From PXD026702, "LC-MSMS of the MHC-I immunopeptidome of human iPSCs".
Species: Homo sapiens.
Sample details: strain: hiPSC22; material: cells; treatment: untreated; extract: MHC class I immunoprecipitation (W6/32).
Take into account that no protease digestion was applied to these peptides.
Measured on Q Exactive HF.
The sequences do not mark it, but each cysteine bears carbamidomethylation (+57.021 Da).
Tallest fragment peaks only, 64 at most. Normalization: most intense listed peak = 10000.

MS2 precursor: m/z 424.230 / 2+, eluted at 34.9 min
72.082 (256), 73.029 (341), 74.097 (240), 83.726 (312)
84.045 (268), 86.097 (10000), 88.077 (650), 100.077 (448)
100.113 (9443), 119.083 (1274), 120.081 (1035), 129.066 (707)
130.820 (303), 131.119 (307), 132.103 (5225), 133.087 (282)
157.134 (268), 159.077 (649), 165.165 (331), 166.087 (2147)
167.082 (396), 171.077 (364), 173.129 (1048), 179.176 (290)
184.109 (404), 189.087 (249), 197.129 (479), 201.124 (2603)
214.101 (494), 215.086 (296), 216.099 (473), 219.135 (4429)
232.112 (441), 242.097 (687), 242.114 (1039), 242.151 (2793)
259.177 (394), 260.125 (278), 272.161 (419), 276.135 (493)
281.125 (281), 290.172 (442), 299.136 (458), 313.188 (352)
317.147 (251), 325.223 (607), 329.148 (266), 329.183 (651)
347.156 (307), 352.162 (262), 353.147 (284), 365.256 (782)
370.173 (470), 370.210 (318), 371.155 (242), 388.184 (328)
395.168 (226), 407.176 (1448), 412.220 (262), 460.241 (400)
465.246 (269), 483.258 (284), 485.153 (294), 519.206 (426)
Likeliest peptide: GALQSTASL - near certain, 99%
PTMs: none
Chemical formula: C35H62N10O14
Theoretical neutral mass: 846.4447 Da
Matched intensity: 53%
Protein: Signal transducer CD24 (CD24, P25063)
Species: Homo sapiens
Residues whose order the peaks leave open: G1-A2, S5-T6
Annotation: 84.045 (imm. Q-NH3), 86.097 (imm. L/I), 129.066 (b2+), 132.103 (y1+), 159.077 (int AS), 171.077 (int ST-H2O), 189.087 (int ST), 201.124 (y2-H2O+), 216.099 (int QS), 219.135 (y2+), 242.114 (int STA-H2O), 242.151 (b3+), 260.125 (int STA), 272.161 (y3-H2O+), 290.172 (y3+), 299.136 (int QST-H2O), 313.188 (int ALQ), 317.147 (int QST), 329.183 (int LQS), 347.156 (int STAS), 370.210 (b4+), 388.184 (int QSTA), 460.241 (y5-H2O+)